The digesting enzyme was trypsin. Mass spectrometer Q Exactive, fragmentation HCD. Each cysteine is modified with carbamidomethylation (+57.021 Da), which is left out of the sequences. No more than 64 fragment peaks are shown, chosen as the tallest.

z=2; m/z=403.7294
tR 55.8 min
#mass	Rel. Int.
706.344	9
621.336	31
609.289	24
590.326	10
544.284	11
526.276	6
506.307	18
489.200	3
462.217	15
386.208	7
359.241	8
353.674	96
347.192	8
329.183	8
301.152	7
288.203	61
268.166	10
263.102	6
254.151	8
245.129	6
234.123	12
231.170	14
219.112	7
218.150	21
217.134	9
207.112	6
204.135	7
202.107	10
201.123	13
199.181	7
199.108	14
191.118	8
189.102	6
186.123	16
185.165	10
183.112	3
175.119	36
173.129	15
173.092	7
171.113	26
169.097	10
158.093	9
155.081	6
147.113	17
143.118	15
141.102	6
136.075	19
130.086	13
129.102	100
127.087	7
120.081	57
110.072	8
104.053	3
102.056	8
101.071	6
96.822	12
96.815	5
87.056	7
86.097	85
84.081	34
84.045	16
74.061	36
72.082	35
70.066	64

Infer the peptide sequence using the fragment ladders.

Neutral precursor mass: 805.444 Da, from m/z 403.7294 at charge 2+.

y ions, from the C-terminus, starting at water plus a proton (19.018):
y1 175.119: +156.101 = R
y2 288.203: +113.084 = L/I
y3 359.241: +71.038 = A
y4 506.307: +147.066 = F
y5 621.336: +115.029 = D
From the last y ion to the intact peptide (MH+): 185.12 = maybe G + K; order not shown

b ions, from the N-terminus, starting at a proton (1.007):
b2 186.123: +185.116 = maybe G + K; order not shown
b3 301.152: +115.029 = D

So far the sequence reads (185.116 Da)DFALR, with masses in place of the unread parts. L = Leu or Ile.

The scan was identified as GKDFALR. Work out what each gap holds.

185.116 Da is GK, whose residues add up to 185.116.
Total: 805.445 Da calculated, 805.444 Da from the precursor.

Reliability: 0.95
Ion assignments:
- K-NH3 immonium, 84.081
- L/I immonium, 86.097
- F immonium, 120.081
- y1-NH3, 158.093
- b2-NH3, 169.097
- y1, 175.119
- b2, 186.123
- y2, 288.203
- b3, 301.152
- y3, 359.241
- y4, 506.307
- y5, 621.336
Another precursor seems to contribute: TPFDEAK (2+, m/z 404.20): y1 147.113, b2 199.108, y2 218.150, y3 347.192, y4 462.217, y5 609.289, y6 706.344